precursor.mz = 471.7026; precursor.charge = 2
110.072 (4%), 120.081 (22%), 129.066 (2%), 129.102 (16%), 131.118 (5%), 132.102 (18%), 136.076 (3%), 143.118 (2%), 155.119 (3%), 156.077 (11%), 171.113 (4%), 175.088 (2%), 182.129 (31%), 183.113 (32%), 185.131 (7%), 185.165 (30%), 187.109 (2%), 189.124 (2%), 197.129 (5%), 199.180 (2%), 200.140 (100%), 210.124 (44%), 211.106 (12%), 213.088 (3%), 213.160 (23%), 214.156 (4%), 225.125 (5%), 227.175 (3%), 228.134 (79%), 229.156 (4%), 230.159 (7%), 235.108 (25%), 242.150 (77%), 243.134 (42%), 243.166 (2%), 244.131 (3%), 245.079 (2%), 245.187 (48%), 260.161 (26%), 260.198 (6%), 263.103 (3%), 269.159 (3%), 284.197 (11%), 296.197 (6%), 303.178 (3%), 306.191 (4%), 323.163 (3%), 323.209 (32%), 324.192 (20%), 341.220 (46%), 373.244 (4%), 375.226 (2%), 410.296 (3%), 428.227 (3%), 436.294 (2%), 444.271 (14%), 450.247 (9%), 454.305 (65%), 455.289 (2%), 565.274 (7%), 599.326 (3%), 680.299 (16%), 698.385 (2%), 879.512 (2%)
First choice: DFDDFAGR
Assignment confidence: 0.60
Neutral mass: 941.391 Da
Fragment annotation:
ion	m/z
y3	303.178
y4	450.247
y5	565.274
y6	680.299
b2	263.103
a2	235.108
F immonium	120.081

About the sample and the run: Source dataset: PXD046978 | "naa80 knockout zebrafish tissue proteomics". Sample organism: Danio rerio. The sample: material: gut; genotype: wild type. Cleaved with trypsin. Tandem mass spectra were obtained on Orbitrap Exploris 480 by means of HCD fragmentation.